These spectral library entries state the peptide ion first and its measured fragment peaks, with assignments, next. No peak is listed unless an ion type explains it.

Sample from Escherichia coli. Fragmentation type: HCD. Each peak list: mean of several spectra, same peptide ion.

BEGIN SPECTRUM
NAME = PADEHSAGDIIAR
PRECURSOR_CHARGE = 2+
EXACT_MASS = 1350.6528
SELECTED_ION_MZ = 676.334
m/e	rel. int.	label
110.07	0.512	imm H
112.09	0.036	imm R-NH3
141.10	0.241	a2
158.09	0.068	y1-NH3
159.08	0.040	SA internal
169.10	0.177	b2
175.12	0.404	y1
187.07	0.043	AD internal
225.10	0.096	HS internal
229.13	0.076	y2-NH3
245.08	0.041	DE internal
246.16	0.093	y2
249.10	0.083	EH-H2O internal
267.11	0.170	EH internal
284.12	0.462	b3
331.13	0.078	SAGD internal
336.13	0.050	EHS-H2O internal
342.21	0.050	y3-NH3
354.14	0.047	EHS internal
357.18	0.040	AGDI internal
359.24	0.067	y3
382.14	0.079	DEH internal
385.17	0.126	a4
413.17	0.196	b4
425.18	0.065	EHSA internal
440.68	0.049	b9²⁺
453.17	0.050	ADEH internal
461.25	0.117	y9-H2O²⁺
472.32	0.439	y4
522.23	0.199	a5
525.77	0.051	y10-H2O²⁺
550.23	0.103	b5
587.35	0.043	y5
592.29	0.042	y11²⁺
627.81	0.060	y12²⁺
637.26	0.048	b6
644.37	0.248	y6
715.41	0.414	y7
784.43	0.054	y8-H2O
802.44	1.000	y8
880.34	0.095	b9
939.50	0.348	y9
993.43	0.038	b10
1068.54	0.104	y10
1183.57	0.107	y11
1254.61	0.080	y12
END SPECTRUM
Chance of being right: 0.99

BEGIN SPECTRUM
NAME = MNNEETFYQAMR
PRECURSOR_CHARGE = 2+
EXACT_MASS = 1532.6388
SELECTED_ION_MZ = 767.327
m/e	rel. int.	label
120.08	0.312	imm F
136.08	0.409	imm Y
158.09	0.238	y1-NH3
175.12	0.817	y1
216.10	0.193	NE-CO internal
221.13	0.144	TF-CO internal
226.08	0.238	NE-H2O internal
229.06	0.341	b2-NH3
229.09	0.264	NN internal
244.09	0.700	NE internal
246.09	0.773	b2
249.12	0.139	TF internal
289.13	0.172	y2-NH3
292.13	0.243	YQ internal
306.16	0.252	y2
343.11	0.254	b3-NH3
358.14	0.128	NNE internal
360.13	0.213	b3
363.17	0.166	YQA internal
373.13	0.138	NEE internal
377.20	0.462	y3
488.23	0.137	y4-NH3
505.26	0.451	y4
668.32	0.777	y5
815.38	0.653	y6
916.43	1.000	y7
1027.46	0.188	y8-H2O
1045.47	0.778	y8
1174.52	0.312	y9
1271.54	0.119	y10-NH3
1288.56	0.362	y10
END SPECTRUM
Chance of being right: 0.99

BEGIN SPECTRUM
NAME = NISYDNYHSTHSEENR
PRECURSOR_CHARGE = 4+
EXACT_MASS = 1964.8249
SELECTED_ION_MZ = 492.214
m/e	rel. int.	label
136.08	0.553	imm Y
158.09	0.017	y1-NH3
173.13	0.022	IS-CO internal
175.12	0.117	y1
183.11	0.210	IS-H2O internal
189.09	0.030	ST internal
200.14	0.839	a2
201.12	0.016	IS internal
207.09	0.024	HS-H2O internal
211.11	0.034	b2-NH3
217.08	0.027	SE internal
223.11	1.000	SY-CO internal
225.10	0.076	HS internal
228.13	0.087	b2
230.08	0.090	DN internal
233.09	0.038	SY-H2O internal
251.10	0.120	SY internal
272.14	0.036	y2-NH3
273.13	0.025	YH-CO internal
279.10	0.050	YD internal
289.16	0.195	y2
301.13	0.062	YH internal
366.13	0.035	SYD internal
386.17	0.033	y6²⁺
418.20	0.114	y3
480.21	0.037	y8²⁺
502.20	0.034	NYHS internal
530.20	0.036	DNYH internal
539.74	0.037	y9-H2O²⁺
547.25	0.111	y4
548.74	0.090	y9²⁺
616.27	0.023	y5-H2O
630.27	0.030	y10²⁺
634.28	0.335	y5
687.29	0.036	y11²⁺
735.80	0.020	y12-H2O²⁺
736.30	0.035	y12-NH3²⁺
744.81	0.106	y12²⁺
771.34	0.126	y6
872.39	0.128	y7
941.40	0.032	y8-H2O
959.42	0.265	y8
1096.48	0.061	y9
END SPECTRUM
Chance of being right: 0.99

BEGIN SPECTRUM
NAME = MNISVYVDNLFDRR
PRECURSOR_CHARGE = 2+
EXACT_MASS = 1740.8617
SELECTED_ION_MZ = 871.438
m/e	rel. int.	label
104.05	0.138	imm M
120.08	0.175	imm F
136.08	0.517	imm Y
175.12	0.536	y1
246.09	0.606	b2
313.21	0.110	y2-H2O
331.22	1.000	y2
359.18	0.164	b3
428.20	0.158	b4-H2O
446.21	0.153	b4
527.26	0.177	b5-H2O
708.34	0.092	b6
748.89	0.121	y12²⁺
802.43	0.137	y6-H2O
803.42	0.156	y6-NH3
820.44	0.575	y6
862.44	0.284	precursor-H2O²⁺
862.93	0.358	precursor-NH3²⁺
918.45	0.233	y7-NH3
922.43	0.176	b8
1180.57	0.295	y9-NH3
END SPECTRUM
Chance of being right: 0.99

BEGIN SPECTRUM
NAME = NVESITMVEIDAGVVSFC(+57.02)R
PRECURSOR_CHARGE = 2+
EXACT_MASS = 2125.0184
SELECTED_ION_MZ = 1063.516
m/e	rel. int.	label
120.08	0.354	imm F
175.12	0.442	y1
186.12	0.765	a2
197.13	0.127	IT-H2O internal
201.12	0.147	SI internal
214.12	1.000	b2
215.14	0.125	IT internal
217.08	0.104	ES internal
318.12	0.136	y2-NH3
335.15	0.139	y2
343.16	0.462	b3
412.18	0.618	b4-H2O
430.19	0.261	b4
525.27	0.207	b5-H2O
569.25	0.496	y4
626.31	0.156	b6-H2O
644.32	0.118	b6
668.32	0.374	y5
767.39	0.100	y6
824.41	0.424	y7
895.44	0.861	y8
1010.47	0.556	y9
1123.56	0.510	y10
1234.59	0.101	y11-H2O
1252.60	0.761	y11
1351.67	0.560	y12
1482.70	0.298	y13
1583.76	0.458	y14
END SPECTRUM
Chance of being right: 0.99